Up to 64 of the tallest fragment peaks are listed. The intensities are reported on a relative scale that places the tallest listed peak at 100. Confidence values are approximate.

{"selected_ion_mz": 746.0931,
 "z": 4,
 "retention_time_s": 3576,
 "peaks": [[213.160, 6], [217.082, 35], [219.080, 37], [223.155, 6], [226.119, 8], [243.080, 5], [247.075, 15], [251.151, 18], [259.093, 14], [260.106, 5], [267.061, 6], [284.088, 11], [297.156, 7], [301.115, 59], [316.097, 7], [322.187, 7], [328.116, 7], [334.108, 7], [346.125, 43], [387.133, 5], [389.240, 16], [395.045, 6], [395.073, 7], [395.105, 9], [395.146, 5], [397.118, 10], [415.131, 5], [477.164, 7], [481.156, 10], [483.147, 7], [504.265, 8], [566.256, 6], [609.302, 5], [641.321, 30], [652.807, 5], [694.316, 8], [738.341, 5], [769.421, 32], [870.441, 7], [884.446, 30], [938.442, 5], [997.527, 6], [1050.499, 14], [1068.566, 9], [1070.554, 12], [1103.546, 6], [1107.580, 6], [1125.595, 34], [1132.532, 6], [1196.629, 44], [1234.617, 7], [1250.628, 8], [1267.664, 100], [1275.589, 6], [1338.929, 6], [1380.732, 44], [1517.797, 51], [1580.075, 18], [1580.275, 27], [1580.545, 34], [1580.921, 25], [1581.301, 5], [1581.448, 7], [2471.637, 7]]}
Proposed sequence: NADMSEEMQEDAIHIAAGAIDKHDLEK (99%)
Molecular formula: C123H197N35O47S2
Matched intensity: 70%
Bond coverage: 14 of 26
Taxon: Schistosoma mansoni
Residues the ladder does not order: N1-D3, S5-I13, L25-K27
Fragment ions:
- int. SE, 217.082
- int. MS, 219.080
- int. IH-CO, 223.155
- int. DM, 247.075
- int. IH, 251.151
- int. EE, 259.093
- int. MQ, 260.106
- b_3-NH3, 284.088
- b_3, 301.115
- int. DMS-H2O, 316.097
- int. AIH, 322.187
- int. SEE-H2O, 328.116
- int. DMS, 334.108
- int. SEE, 346.125
- y_3, 389.240
- b_4-NH3, 415.131
- int. MSEE, 477.164
- y_4, 504.265
- y_5, 641.321
- y_6, 769.421
- y_7, 884.446
- y_8, 997.527
- y_9, 1068.566
- y_10-H2O, 1107.580
- y_10, 1125.595
- y_11, 1196.629
- y_12-NH3, 1250.628
- y_12, 1267.664
- y_23++, 1275.589
- y_13, 1380.732
- y_14, 1517.797

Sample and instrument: The sample material stems from Schistosoma mansoni. For digestion, trypsin was used.